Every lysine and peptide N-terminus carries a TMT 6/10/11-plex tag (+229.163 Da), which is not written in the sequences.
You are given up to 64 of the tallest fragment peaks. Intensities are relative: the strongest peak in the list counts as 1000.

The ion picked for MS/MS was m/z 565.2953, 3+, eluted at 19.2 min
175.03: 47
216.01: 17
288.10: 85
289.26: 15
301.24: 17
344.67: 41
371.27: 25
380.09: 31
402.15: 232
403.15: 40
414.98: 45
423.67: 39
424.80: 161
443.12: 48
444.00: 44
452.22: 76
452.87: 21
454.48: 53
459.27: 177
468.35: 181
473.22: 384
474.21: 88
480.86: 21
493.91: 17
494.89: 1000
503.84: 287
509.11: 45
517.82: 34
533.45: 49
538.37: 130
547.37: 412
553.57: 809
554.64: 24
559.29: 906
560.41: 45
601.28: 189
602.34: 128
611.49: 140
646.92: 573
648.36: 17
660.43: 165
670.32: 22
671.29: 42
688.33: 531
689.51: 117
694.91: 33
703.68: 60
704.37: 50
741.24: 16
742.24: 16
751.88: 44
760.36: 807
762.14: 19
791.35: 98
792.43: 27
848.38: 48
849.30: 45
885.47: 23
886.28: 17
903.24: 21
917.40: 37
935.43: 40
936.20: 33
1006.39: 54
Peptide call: ITSEMGSASQANIR
Certainty: 0.99
Mods: only the fixed ones; Calculated monoisotopic mass: 1692.8668 Da; Cleavages seen: 10 of 13; Protein match: HEAT repeat-containing protein 1 (HEATR1, Q9H583); Measured neutral mass: 1692.864 Da
Peak assignments: b8-H2O 2+ 494.89; p-H2O 3+ 559.29; b13 2+ 760.36; b11 2+ 646.92; y6 688.33; b9 2+ 547.37; y4 473.22; b8 2+ 503.84; y3 402.15; y5 601.28; b7 2+ 468.35; b7-H2O 2+ 459.27; b4 660.43; b6 2+ 424.80; b10 2+ 611.49; b9-H2O 2+ 538.37; y6 isotope 689.51; b5 791.35; y4 isotope 474.21; y2 288.10; y9 2+ 452.22; b8 1006.39; b6 848.38; y1 175.03; y6-NH3 671.29; y6 2+ 344.67; b7 935.43; y3 isotope 403.15; y8 2+ 423.67; b7-H2O 917.40; y10 2+ 517.82; b12-H2O 2+ 694.91; y7 2+ 380.09; b5 isotope 792.43; y6-H2O 670.32

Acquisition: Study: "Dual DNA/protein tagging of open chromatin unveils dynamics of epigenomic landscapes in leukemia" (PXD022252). Organism of origin: Homo sapiens. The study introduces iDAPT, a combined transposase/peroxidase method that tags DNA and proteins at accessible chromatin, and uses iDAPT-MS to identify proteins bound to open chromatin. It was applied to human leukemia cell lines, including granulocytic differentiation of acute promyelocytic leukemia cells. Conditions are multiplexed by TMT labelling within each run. Recorded for this sample: material: nuclear lysate; extract: streptavidin enrichment of biotin-tagged chromatin proteins. Proteins were subjected to digestion with trypsin. The mass spectrometer used was LTQ Orbitrap, with CID as the fragmentation method. Low-resolution MS/MS; allow 0.5 m/z on fragment masses.